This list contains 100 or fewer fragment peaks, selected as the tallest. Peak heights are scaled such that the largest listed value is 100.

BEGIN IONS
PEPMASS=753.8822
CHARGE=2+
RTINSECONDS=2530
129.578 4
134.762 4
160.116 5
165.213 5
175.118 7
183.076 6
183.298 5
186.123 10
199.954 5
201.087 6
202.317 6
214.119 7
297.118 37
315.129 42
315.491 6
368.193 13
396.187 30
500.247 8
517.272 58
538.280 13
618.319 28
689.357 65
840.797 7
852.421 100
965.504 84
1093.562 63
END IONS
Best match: EANVQLYATPGTSR
Match confidence: almost certain, 99%
Elemental formula: C64H103N19O23
Error: +1.6 ppm
Intensity explained: 90%
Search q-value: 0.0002
Source protein: Hydrolase (THSYN_22760, A0A2K8UEH6)
Organism: Candidatus Thiodictyon
Measured neutral mass: 1505.750 Da
Residues whose order the peaks leave open: E1-A2, P10-S13
Marked peaks: y(1) (175.118) | b(2)-H2O (183.076) | int NV-CO (186.123) | b(2) (201.087) | int NV (214.119) | b(3)-H2O (297.118) | b(3) (315.129) | b(4)-H2O (396.187) | y(5)-NH3 (500.247) | y(5) (517.272) | y(10)-H2O++ (538.280) | y(6) (618.319) | y(7) (689.357) | y(8) (852.421) | y(9) (965.504) | y(10) (1093.562)

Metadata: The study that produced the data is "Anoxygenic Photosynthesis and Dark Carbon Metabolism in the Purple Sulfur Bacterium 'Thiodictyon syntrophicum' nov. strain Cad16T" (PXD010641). Sample organism: Candidatus Thiodictyon syntrophicum str. Cad16. Purple sulfur bacterium str. Cad16T cultures were incubated in dialysis bags in the Lake Cadagno chemocline for three months. Samples were taken during day (light) and night (dark) to compare the proteome by label-free quantitative proteomics. The sample: strain: Cad16T; genome: GCA_002813775.1; material: cells from in situ dialysis bag culture; medium: autotrophic Pfennig's medium II; setting: Lake Cadagno chemocline, in situ. Digested with trypsin. Fragmentation was carried out by HCD, with Q Exactive as the instrument.